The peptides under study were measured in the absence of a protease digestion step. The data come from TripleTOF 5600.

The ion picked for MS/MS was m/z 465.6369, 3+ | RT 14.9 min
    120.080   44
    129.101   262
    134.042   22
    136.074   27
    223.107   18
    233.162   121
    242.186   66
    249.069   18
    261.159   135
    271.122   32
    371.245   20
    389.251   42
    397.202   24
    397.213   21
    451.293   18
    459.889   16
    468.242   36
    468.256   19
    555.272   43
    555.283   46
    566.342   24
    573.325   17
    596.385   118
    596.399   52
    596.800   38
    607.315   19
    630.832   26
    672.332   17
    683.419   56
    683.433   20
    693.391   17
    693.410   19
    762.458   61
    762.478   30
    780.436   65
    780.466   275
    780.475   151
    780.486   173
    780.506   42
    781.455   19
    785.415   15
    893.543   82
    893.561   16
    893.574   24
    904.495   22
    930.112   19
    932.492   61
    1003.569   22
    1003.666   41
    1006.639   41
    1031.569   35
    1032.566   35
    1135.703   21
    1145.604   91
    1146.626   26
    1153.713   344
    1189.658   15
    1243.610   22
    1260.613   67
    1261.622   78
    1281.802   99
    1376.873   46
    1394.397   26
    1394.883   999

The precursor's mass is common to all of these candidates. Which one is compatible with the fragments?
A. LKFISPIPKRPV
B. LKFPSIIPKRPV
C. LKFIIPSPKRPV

Answer: C

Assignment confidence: secure
What each peak is: 371.245 = y3; 596.385 = y5; 683.419 = y6; 780.475 = y7; 893.561 = y8; 1006.639 = y9; 1153.713 = y10; 1281.802 = y11; 242.186 = b2; 389.251 = b3; 762.458 = y7-H2O; 1135.703 = y10-H2O; 1394.883 = precursor; 566.342 = int PSPKR; 120.080 = imm F